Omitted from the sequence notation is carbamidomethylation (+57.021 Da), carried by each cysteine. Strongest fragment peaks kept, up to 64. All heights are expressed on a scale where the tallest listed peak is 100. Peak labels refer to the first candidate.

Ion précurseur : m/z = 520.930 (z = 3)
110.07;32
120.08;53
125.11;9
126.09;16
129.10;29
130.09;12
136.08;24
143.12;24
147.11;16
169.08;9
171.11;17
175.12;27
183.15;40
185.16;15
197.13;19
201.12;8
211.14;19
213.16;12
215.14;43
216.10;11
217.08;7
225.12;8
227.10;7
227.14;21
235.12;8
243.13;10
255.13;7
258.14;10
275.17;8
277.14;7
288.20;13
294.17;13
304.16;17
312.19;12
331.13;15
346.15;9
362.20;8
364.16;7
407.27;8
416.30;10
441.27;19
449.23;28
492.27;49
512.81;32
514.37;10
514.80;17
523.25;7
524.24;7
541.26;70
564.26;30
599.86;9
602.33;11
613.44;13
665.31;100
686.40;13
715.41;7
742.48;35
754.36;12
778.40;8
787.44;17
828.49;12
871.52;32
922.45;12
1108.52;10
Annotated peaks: 147.11 = y1 +K, 275.17 = y2 +Q, 362.20 = y3 +S, 449.23 = y4 +S, 225.12 = y4^2, 564.26 = y5 +D, 665.31 = y6 +T, 778.40 = y7 +I, 1108.52 = y10 +TND, 243.13 = b2 +EL, 129.10 = y1-H2O, 130.09 = y1-NH3, 258.14 = y2-NH3, 215.14 = a2, 312.19 = a3, 331.13 = int(TND), 541.26 = int(PITND)
Best candidate: ELPITNDITDSSQK
Confidence: very high
PTMs: none
Formula: C65H109N17O27
Calculated mass: 1559.7679 Da
Explained intensity: 35%
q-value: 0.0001
Protein: Ankyrin-2 (Ank2, Q8C8R3)
Location: 2241-2254
Neutral mass: 1559.768 Da

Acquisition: Organism of origin: Mus musculus. Protein cleavage by trypsin. Mass spectrometer: Q Exactive Plus. Fragmentation method: HCD.